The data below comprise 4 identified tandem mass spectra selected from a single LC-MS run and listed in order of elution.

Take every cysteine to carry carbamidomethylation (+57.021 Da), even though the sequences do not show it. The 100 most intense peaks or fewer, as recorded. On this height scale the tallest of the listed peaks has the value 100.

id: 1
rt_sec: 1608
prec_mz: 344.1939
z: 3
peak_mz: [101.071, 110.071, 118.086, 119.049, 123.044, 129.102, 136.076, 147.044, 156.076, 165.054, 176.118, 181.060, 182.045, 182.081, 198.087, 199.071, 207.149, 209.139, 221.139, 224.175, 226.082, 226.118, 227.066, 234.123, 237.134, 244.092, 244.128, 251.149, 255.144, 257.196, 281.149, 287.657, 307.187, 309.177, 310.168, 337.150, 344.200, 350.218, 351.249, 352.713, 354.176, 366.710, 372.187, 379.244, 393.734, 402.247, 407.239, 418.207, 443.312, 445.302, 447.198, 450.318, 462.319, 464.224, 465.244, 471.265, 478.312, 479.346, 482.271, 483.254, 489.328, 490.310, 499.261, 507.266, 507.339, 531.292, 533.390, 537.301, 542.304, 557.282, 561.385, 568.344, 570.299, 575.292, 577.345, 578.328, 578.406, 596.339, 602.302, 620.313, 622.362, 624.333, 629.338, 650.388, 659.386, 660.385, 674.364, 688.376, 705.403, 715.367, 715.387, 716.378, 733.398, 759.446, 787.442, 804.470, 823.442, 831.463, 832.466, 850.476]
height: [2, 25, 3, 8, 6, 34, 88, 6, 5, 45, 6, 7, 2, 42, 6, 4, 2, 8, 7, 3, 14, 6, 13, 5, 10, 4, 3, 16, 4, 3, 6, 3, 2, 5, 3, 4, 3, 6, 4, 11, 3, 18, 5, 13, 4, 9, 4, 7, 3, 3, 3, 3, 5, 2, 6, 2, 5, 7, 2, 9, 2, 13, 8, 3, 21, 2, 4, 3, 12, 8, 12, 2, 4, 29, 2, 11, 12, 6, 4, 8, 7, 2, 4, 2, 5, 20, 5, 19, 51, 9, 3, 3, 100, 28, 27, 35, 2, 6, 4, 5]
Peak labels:
* 182.081 = y1 +Y
* 281.149 = y2 +V
* 418.207 = y3 +H
* 531.292 = y4 +I
* 659.386 = y5 +K
* 244.092 = b2 +QD
* 372.187 = b3 +K
* 307.187 = b5++ +KI
* 226.082 = b2-H2O
* 227.066 = b2-NH3
* 354.176 = b3-H2O
* 482.271 = b4-H2O
* 483.254 = b4-NH3
* 596.339 = b5-NH3
* 733.398 = b6-NH3
* 366.710 = b6-H2O++
* 101.071 = a1
* 350.218 = IHV internal
* 379.244 = KIH internal
* 478.312 = KIHV internal
* 507.339 = KKIH internal
* 110.071 = immonium H
* 136.076 = immonium Y
Match: QDKKIHVY [firm]
PTMs: none; Theoretical neutral mass: 1029.5607 Da; Cleavages seen: 6 of 7; Order not fixed by the main ion series: Q1-D2

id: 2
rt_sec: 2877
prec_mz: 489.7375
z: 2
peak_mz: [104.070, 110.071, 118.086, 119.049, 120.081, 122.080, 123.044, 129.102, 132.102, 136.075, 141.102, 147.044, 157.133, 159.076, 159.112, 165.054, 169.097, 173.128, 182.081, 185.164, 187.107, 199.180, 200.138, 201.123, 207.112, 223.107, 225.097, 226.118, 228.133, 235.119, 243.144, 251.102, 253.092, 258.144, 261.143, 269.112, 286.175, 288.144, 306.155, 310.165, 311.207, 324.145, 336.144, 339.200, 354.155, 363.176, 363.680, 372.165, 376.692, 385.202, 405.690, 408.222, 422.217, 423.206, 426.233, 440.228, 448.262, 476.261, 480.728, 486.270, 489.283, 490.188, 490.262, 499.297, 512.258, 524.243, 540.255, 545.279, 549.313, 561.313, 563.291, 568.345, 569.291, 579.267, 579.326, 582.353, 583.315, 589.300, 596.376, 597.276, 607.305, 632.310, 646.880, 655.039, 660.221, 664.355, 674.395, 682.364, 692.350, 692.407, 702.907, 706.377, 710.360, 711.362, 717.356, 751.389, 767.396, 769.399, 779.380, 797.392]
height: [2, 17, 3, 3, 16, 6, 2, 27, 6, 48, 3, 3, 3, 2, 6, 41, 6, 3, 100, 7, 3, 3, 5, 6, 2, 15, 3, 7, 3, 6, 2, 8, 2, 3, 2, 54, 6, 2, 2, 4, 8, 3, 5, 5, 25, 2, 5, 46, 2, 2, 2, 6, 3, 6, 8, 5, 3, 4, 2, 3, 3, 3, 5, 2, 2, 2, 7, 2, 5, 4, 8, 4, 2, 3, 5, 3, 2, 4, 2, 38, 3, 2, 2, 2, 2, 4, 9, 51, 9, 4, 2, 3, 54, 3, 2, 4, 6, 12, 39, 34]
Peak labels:
* 182.081 = y1 +Y
* 269.112 = y2 +S
* 607.305 = y6
* 372.165 = b3 +FSH
* 540.255 = b5 +PA
* 597.276 = b6 +G
* 710.360 = b7 +L
* 797.392 = b8 +S
* 251.102 = y2-H2O
* 589.300 = y6-H2O
* 363.680 = y7-H2O++
* 354.155 = b3-H2O
* 579.267 = b6-H2O
* 692.350 = b7-H2O
* 779.380 = b8-H2O
* 207.112 = a2
* 512.258 = a5
* 682.364 = a7
* 769.399 = a8
* 480.728 = precursor-H2O++
* 141.102 = PA-CO internal
* 169.097 = PA internal
* 173.128 = LS-CO internal
* 201.123 = LS internal
* 225.097 = SH internal
* 226.118 = PAG internal
* 235.119 = HP internal
* 258.144 = GLS internal
* 306.155 = HPA internal
* 339.200 = PAGL internal
* 363.176 = HPAG internal
* 426.233 = PAGLS internal
* 110.071 = immonium H
* 120.081 = immonium F
* 136.075 = immonium Y
* 711.362 = b7 M+1
Match: FSHPAGLSY [firm]
PTMs: none; Theoretical neutral mass: 977.4607 Da; Cleavages seen: 5 of 8; Order not fixed by the main ion series: F1-H3, P4-A5

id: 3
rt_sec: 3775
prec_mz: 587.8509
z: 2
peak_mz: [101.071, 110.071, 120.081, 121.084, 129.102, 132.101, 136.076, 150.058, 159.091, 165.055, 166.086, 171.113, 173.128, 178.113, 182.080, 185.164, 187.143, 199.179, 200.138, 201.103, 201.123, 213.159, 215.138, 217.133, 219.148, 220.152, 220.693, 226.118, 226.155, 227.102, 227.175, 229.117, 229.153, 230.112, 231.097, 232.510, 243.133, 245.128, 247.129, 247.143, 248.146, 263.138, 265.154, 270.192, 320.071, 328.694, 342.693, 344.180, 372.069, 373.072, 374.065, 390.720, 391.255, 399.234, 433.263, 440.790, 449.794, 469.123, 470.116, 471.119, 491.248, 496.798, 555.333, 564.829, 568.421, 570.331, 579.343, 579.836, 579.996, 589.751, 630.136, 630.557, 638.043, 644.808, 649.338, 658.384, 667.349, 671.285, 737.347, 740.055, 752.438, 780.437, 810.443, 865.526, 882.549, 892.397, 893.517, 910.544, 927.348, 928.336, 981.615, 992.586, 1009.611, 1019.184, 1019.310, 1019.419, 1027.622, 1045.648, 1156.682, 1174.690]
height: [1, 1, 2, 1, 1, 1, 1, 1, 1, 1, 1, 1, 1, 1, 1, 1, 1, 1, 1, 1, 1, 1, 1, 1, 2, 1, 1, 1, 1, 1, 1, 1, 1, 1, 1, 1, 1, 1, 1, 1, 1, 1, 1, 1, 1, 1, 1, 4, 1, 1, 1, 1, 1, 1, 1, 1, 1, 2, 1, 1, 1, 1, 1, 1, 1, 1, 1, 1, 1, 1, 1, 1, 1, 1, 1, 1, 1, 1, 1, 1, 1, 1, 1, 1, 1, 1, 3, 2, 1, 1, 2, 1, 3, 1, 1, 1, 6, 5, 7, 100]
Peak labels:
* 166.086 = y1 +F
* 265.154 = y2 +V
* 1045.648 = y8
* 243.133 = b2 +EL
* 399.234 = b3 +R
* 555.333 = b4 +R
* 342.693 = b5++ +E
* 910.544 = b7 +LL
* 1009.611 = b8 +V
* 247.143 = y2-H2O
* 1027.622 = y8-H2O
* 667.349 = b5-NH3
* 780.437 = b6-NH3
* 390.720 = b6-NH3++
* 893.517 = b7-NH3
* 992.586 = b8-NH3
* 496.798 = b8-NH3++
* 215.138 = a2
* 882.549 = a7
* 981.615 = a8
* 579.343 = precursor-NH3++
* 1174.690 = precursor
* 120.081 = immonium F
* 121.084 = immonium F M+1
* 248.146 = y2-H2O M+1
Match: ELRRELLVF [good]
PTMs: none; Theoretical neutral mass: 1173.6870 Da; Cleavages seen: 7 of 8; Order not fixed by the main ion series: none

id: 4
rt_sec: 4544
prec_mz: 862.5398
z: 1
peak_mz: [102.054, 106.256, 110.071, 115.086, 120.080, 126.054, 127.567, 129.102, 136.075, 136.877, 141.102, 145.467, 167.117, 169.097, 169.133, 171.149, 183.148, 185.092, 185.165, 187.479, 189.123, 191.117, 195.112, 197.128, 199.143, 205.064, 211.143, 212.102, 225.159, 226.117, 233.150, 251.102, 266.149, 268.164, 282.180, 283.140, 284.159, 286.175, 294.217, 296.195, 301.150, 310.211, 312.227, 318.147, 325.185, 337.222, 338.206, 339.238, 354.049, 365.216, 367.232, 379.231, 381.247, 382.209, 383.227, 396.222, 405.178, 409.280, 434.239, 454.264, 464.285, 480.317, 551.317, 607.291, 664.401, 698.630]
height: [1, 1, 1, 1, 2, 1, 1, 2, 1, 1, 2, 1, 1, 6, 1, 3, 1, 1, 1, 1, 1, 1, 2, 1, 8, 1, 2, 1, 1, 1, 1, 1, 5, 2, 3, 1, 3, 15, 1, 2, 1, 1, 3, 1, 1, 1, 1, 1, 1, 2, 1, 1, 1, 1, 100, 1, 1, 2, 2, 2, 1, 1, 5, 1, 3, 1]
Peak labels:
* 189.123 = y2 +AV
* 286.175 = y3 +P
* 383.227 = y4 +P
* 454.264 = y5 +A
* 551.317 = y6 +P
* 664.401 = y7 +L
* 199.143 = b2 +VV
* 312.227 = b3 +L
* 409.280 = b4 +P
* 480.317 = b5 +A
* 268.164 = y3-H2O
* 365.216 = y4-H2O
* 171.149 = a2
* 141.102 = PA-CO internal
* 167.117 = PP-CO internal
* 169.097 = PA internal
* 183.148 = LP-CO internal
* 195.112 = PP internal
* 211.143 = LP internal
* 266.149 = PAP internal
* 282.180 = LPA internal
* 310.211 = VLP internal
* 379.231 = LPAP internal
* 381.247 = VLPA internal
* 434.239 = PAPPA internal
Match: VVLPAPPAV [firm]
PTMs: none; Theoretical neutral mass: 861.5324 Da; Cleavages seen: 6 of 8; Order not fixed by the main ion series: A8-V9

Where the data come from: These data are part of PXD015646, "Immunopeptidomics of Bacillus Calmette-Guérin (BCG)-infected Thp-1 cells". Recorded for this sample: organism: Homo sapiens infected with Mycobacterium bovis BCG; strain: THP-1; material: macrophage-like cells (PMA-differentiated); treatment: infection with BCG-GFP; extract: HLA class I-bound peptides (W6/32 immunoprecipitation); fraction: pooled odd HPLC fractions. No protease digestion was performed before the peptides were measured. Instrument = Orbitrap Fusion Lumos.